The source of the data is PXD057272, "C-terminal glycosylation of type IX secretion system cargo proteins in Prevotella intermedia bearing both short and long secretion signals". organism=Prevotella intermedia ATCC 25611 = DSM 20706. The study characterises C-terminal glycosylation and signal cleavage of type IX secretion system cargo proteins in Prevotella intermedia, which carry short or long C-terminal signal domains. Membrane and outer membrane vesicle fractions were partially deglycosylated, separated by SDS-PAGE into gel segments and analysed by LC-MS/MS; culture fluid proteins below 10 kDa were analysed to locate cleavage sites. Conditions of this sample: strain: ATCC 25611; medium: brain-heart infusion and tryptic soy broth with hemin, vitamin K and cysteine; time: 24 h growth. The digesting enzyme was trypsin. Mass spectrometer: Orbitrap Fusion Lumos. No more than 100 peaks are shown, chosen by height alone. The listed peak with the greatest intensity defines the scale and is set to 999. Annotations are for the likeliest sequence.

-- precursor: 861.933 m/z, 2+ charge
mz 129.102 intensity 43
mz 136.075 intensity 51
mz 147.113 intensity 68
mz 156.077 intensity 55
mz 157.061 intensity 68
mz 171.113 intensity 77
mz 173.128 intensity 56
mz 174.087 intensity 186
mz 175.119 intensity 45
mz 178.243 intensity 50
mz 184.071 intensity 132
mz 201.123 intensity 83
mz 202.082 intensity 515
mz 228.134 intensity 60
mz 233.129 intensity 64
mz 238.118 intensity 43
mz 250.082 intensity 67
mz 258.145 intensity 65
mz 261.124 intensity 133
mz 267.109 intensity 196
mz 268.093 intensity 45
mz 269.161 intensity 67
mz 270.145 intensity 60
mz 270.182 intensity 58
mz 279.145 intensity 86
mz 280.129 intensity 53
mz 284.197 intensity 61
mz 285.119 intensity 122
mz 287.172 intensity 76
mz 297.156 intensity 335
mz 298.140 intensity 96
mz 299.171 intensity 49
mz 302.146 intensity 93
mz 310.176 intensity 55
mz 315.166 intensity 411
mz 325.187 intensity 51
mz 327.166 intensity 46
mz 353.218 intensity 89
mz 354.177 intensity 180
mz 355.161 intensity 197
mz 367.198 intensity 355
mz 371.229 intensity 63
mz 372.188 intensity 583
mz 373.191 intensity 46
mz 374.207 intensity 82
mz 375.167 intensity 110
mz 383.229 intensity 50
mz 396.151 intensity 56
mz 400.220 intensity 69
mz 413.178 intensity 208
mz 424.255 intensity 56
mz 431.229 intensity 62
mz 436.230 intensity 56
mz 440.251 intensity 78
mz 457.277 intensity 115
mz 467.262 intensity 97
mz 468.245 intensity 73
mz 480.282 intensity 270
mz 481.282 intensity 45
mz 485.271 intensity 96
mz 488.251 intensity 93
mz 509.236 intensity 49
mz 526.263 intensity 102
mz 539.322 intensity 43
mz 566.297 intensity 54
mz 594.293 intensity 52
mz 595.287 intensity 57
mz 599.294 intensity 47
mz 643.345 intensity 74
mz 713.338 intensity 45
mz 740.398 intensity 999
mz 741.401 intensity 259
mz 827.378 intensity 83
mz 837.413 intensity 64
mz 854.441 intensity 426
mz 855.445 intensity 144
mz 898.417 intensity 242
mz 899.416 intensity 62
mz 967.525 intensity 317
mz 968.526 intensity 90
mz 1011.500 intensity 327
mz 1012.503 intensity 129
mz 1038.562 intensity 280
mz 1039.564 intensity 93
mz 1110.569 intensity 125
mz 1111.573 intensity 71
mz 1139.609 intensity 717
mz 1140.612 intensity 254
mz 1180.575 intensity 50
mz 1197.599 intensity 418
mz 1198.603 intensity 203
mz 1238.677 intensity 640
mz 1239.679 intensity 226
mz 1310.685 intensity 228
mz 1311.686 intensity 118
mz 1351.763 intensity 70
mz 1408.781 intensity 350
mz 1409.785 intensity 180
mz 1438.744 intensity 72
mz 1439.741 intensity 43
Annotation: y1 +R at 175.119, y4 +GFG at 436.230, y5 +Y at 599.294, y6 +N at 713.338, y7 +N at 827.378, y8 +A at 898.417, y9 +L at 1011.500, y10 +V at 1110.569, y11 +S at 1197.599, y12 +L at 1310.685, y13 +Q at 1438.744, b1 +(+42.01)-N at 157.061, b2 +Q at 285.119, b3 +Q at 413.178, b4 +L at 526.263, y11-NH3 at 1180.575, b2-H2O at 267.109, b2-NH3 at 268.093, b3-NH3 at 396.151, b4-NH3 at 509.236, b5-H2O at 595.287, VLA internal at 284.197, LAN internal at 299.171, SVLA internal at 371.229, Y immonium at 136.075, y8+i at 899.416, y9+i at 1012.503, y10+i at 1111.573, y11+i at 1198.603, y12+i at 1311.686, y13+i at 1439.741
Candidates: {"(+42.01)-NQQLSVLANNYGFGR": "75%"}